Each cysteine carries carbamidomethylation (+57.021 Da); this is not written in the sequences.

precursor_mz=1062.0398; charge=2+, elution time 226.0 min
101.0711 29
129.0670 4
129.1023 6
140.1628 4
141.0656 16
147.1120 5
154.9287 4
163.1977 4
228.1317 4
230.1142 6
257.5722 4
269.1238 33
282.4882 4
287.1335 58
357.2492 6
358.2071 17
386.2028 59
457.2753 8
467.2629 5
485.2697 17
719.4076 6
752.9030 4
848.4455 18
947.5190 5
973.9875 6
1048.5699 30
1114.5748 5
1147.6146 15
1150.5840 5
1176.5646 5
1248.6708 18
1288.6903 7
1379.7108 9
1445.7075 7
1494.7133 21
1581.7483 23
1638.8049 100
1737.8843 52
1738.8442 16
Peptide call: GTQVVGSDMTVTVEFTNPLK (prob. 75%); else GTQVVGSDMTVTVQ(+0.98)FTNPLK (prob. 10%)
Marked peaks, assuming the first: [(1638.8049, "y15"), (386.2028, "b4"), (287.1335, "b3"), (1737.8843, "y16"), (269.1238, "b3-H2O"), (1048.5699, "y9"), (101.0711, "immonium Q"), (848.4455, "y7"), (1248.6708, "y11"), (485.2697, "b5"), (358.2071, "a4"), (141.0656, "b2-H2O"), (1147.6146, "y10"), (1379.7108, "y12"), (457.2753, "a5"), (357.2492, "y3"), (973.9875, "y18-H2O²⁺"), (719.4076, "y6"), (129.1023, "y1-H2O"), (230.1142, "int. TQ"), (947.5190, "y8"), (1176.5646, "b12"), (467.2629, "b5-H2O"), (147.1120, "y1"), (228.1317, "int. QV")]

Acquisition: Sample species: Homo sapiens. Tryptic peptide digest (20 ug), online 2D-RP/RPLC with first-dimension fractions concatenated or not, 10 fractions alternating between two trap/analytical columns, 360 min gradients, Q Exactive LC-MS/MS. Method used for fragmentation: HCD.